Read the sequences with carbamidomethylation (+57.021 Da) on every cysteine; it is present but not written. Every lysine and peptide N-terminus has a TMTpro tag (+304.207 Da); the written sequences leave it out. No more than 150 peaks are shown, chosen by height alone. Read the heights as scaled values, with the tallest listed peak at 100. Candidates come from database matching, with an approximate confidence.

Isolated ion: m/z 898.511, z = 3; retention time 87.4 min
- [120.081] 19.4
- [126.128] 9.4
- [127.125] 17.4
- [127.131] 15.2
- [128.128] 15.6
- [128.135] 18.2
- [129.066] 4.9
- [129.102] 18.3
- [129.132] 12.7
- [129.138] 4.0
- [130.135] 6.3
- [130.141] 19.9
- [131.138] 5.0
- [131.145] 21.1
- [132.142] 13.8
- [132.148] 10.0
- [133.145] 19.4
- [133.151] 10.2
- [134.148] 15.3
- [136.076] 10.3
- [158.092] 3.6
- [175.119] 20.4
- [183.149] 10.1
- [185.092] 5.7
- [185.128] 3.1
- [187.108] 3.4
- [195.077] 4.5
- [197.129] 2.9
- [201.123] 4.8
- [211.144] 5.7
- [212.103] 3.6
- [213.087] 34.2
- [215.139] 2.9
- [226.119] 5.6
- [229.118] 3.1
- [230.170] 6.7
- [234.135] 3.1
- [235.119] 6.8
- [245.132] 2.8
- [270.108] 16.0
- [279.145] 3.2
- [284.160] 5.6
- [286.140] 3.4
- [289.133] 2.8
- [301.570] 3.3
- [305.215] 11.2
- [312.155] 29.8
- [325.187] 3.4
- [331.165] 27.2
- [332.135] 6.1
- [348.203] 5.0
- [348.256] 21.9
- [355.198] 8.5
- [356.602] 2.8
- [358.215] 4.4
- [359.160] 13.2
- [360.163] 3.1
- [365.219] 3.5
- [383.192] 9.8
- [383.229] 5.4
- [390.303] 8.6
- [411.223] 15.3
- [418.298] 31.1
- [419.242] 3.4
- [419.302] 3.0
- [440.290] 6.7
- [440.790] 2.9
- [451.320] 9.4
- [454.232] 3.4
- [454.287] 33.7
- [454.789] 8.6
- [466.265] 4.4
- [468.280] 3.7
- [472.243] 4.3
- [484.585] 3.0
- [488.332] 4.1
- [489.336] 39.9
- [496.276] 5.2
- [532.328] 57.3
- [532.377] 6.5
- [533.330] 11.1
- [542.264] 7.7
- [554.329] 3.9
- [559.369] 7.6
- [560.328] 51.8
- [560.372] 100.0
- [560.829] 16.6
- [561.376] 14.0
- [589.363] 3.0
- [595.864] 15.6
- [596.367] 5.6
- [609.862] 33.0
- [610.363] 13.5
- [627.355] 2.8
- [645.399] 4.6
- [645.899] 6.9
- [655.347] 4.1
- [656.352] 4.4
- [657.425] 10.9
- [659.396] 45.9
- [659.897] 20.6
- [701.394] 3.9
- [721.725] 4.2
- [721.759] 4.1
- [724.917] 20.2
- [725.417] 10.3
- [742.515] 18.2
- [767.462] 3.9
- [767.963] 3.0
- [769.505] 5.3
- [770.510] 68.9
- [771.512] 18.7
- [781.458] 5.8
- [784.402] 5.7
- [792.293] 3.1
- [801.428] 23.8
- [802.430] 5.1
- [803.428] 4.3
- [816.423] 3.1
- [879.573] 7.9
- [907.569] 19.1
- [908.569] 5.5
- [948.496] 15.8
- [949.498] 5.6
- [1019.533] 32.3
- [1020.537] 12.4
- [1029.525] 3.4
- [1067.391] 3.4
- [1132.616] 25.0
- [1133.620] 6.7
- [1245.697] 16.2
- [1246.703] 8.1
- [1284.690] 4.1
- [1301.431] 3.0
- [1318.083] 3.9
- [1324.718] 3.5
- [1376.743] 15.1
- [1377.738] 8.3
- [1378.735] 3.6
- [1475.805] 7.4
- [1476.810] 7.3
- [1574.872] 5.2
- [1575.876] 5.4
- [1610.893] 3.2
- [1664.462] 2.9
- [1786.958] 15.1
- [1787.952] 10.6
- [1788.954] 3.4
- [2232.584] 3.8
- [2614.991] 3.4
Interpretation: LAAPIHPDVVMLIAFPGDILMR
P(correct): 99%
Other possibilities: none
PTMs: only the fixed ones
Chemical formula: C119[13C]7H206N28[15N]2O30S2
Calculated monoisotopic mass: 2692.5133 Da
Share of listed intensity explained: 80%
Cleavages seen: 17 of 21
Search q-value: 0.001
Residues whose order the peaks leave open: P7-D8, P16-D18, L20-M21
Annotation: 120.08 is F immonium; 126.13 is tag reporter; 127.13 is tag reporter; 127.13 is tag reporter; 128.13 is tag reporter; 128.14 is tag reporter; 129.13 is tag reporter; 129.14 is tag reporter; 130.14 is tag reporter; 130.14 is tag reporter; 131.14 is tag reporter; 131.15 is tag reporter; 132.14 is tag reporter; 132.15 is tag reporter; 133.15 is tag reporter; 133.15 is tag reporter; 134.15 is tag reporter; 158.09 is y1-17; 175.12 is y1; 183.15 is internal PI-28; 185.09 is internal PD-28; 185.13 is internal IA; 201.12 is internal DI-28; 211.14 is internal PI; 213.09 is internal PD; 229.12 is internal DI; 235.12 is internal HP; 245.13 is internal ML; 270.11 is internal PGD; 286.14 is internal GDI; 289.13 is y2-17; 305.22 is whole tag; 312.16 is internal PDV; 348.20 is internal PIH; 358.22 is internal MLI; 383.19 is internal PGDI; 390.30 is a1; 411.22 is internal PDVV; 418.30 is b1; 419.24 is y3; 419.30 is b1+i; 454.29 is b6(2+); 454.79 is b6(2+)+i; 489.34 is b2; 496.28 is internal PGDIL; 532.33 is y4; 532.38 is a3; 533.33 is y4+i; 542.26 is internal PDVVM; 560.33 is b8(2+); 560.37 is b3; 560.83 is b8(2+)+i; 561.38 is b3+i; 609.86 is b9(2+); 610.36 is b9(2+)+i; 655.35 is internal PDVVML; 657.43 is b4; 659.40 is b10(2+); 659.90 is b10(2+)+i; 724.92 is b11(2+); 725.42 is b11(2+)+i; 742.52 is a5; 770.51 is b5; 771.51 is b5+i; 781.46 is b12(2+); 784.40 is y7-17; 801.43 is y7; 802.43 is y7+i; 803.43 is y7+2i; 879.57 is a6; 907.57 is b6; 908.57 is b6+i; 948.50 is y8; 949.50 is y8+i; 1019.53 is y9; 1020.54 is y9+i; 1132.62 is y10; 1133.62 is y10+i; 1245.70 is y11; 1246.70 is y11+i; 1376.74 is y12; 1377.74 is y12+i; 1378.74 is y12+2i; 1475.81 is y13; 1476.81 is y13+i; 1574.87 is y14; 1575.88 is y14+i; 1786.96 is y16; 1787.95 is y16+i; 1788.95 is y16+2i

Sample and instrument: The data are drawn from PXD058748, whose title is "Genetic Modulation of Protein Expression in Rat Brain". The sample was sourced from Rattus norvegicus. Experimental condition: material: whole brain. Protease: trypsin. Fragmentation by HCD; spectra measured on Orbitrap Fusion.